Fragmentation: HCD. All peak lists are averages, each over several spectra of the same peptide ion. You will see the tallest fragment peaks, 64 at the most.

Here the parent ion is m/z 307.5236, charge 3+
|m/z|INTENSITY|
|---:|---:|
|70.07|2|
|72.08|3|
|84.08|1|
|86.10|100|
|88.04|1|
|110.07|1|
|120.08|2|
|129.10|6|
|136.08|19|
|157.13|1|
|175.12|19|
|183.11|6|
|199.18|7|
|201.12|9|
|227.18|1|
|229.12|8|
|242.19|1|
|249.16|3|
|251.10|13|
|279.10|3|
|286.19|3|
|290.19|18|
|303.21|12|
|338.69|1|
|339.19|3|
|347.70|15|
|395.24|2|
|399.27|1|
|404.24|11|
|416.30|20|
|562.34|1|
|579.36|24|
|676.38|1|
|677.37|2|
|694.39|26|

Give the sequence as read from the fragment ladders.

The uncharged mass of the precursor at m/z 307.5236 (3+) is 919.549 Da.

With water plus a proton (19.018) as the starting point, the y ladder from the C-terminus reads:
y1 175.12: +156.10 = R
y2 303.21: +128.09 = K
y3 416.30: +113.09 = L/I
y4 579.36: +163.06 = Y
y5 694.39: +115.03 = D
From the final y ion to the whole peptide (MH+): 226.17 = a gap consistent with L/I + L/I

Combined: {226.17}DYLKR. These steps give only the mass of each gap. Mass does not tell L from I, so L stands for either.

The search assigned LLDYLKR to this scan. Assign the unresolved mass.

LL accounts for the 226.17 gap (calc. 226.168).
Calculated mass 919.549 Da; observed 919.549 Da.

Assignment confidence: 0.99
Peak annotations:
175.12  y1
303.21  y2
416.30  y3
579.36  y4
290.19  y4^2+
694.39  y5
347.70  y5^2+
404.24  y6^2+
227.18  b2
286.19  y2-NH3
399.27  y3-NH3
562.34  y4-NH3
676.38  y5-H2O
677.37  y5-NH3
338.69  y5-H2O^2+
339.19  y5-NH3^2+
395.24  y6-H2O^2+
199.18  a2
201.12  int. LD-CO
229.12  int. LD
242.19  int. LK
251.10  int. DY-CO
279.10  int. DY
84.08  imm(K-NH3)
86.10  imm(L/I)
88.04  imm(D)
136.08  imm(Y)